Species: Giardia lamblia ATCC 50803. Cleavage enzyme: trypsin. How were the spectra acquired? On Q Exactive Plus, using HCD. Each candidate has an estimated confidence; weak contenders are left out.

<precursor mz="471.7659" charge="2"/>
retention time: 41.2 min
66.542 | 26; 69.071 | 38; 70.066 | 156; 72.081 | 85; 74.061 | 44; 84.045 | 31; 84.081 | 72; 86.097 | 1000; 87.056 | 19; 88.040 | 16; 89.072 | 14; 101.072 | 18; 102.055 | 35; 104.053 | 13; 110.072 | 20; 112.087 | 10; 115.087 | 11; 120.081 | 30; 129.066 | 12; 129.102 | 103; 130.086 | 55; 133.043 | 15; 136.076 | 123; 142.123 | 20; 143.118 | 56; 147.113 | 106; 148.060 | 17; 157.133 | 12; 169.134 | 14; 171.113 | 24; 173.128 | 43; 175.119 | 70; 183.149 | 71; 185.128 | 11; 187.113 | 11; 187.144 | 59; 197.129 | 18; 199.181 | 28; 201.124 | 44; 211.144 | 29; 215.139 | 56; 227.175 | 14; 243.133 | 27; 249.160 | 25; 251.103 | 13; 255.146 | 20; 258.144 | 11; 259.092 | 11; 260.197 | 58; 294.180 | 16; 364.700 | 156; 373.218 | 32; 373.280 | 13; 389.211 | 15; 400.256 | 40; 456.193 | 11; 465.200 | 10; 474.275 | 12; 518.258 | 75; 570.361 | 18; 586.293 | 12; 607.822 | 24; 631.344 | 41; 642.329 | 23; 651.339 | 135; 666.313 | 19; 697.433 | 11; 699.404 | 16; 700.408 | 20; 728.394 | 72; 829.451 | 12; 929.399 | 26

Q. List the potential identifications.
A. {"LTPIEVDR": 0.99}

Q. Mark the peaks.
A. 175.12: y1; 389.21: y3; 518.26: y4; 631.34: y5; 728.39: y6; 364.70: y6^2+; 215.14: b2; 197.13: b2-H2O; 294.18: b3-H2O; 187.14: a2; 183.15: PI-CO internal; 211.14: PI internal; 243.13: IE internal; 70.07: immonium P; 72.08: immonium V; 74.06: immonium T; 84.05: immonium E-H2O; 86.10: immonium L/I; 88.04: immonium D; 102.06: immonium E; 112.09: immonium R-NH3